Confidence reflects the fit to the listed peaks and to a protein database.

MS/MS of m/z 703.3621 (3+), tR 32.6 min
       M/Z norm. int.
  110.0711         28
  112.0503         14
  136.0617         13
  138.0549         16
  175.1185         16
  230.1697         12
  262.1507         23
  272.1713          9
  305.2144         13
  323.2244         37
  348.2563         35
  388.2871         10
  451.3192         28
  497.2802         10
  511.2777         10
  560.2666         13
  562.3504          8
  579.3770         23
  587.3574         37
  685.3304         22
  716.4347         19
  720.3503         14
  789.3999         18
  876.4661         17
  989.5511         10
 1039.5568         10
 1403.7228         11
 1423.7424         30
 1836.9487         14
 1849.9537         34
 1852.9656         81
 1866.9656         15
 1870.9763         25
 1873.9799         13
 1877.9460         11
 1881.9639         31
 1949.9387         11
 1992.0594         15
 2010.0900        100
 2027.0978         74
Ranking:
  [+304.2071]-RGS[+79.9663]PEAHLC[+57.0215]HQK[+304.2071], probability 99%
PTMs: a TMTpro tag on the N-terminus, phosphorylation on S3, carbamidomethylation on C9 and a TMTpro tag on K12
Molecular formula: C74[13C]14H145N24[15N]4O27PS
Monoisotopic mass: 2107.0643 Da
Matched intensity: 28%
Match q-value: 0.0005
Protein match: Multiple C2 and transmembrane domain-containing protein 1 (Mctp1, D4ABL6)
Location: 180-191
Neutral mass: 2107.064 Da
Order taken from the database: R1-S3, P4-H7
Marked peaks: 451.3192 is y1, 579.3770 is y2, 716.4347 is y3, 876.4661 is y4, 989.5511 is y5, 1423.7424 is y9, 685.3304 is b3, 560.2666 is b7++, 562.3504 is y2-NH3, 587.3574 is b3-H3PO4, 511.2777 is b7-H3PO4++, 110.0711 is imm(H), 305.2144 is whole tag

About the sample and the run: Sample organism: Rattus norvegicus. The sample: material: hippocampus; time: aged (70 weeks old at start); extract: phosphopeptide enrichment; tmt mix: ethanol gavage and water gavage rats; fraction: 11. Proteins were proteolysed with trypsin. The instrument in this experiment was Q Exactive HF.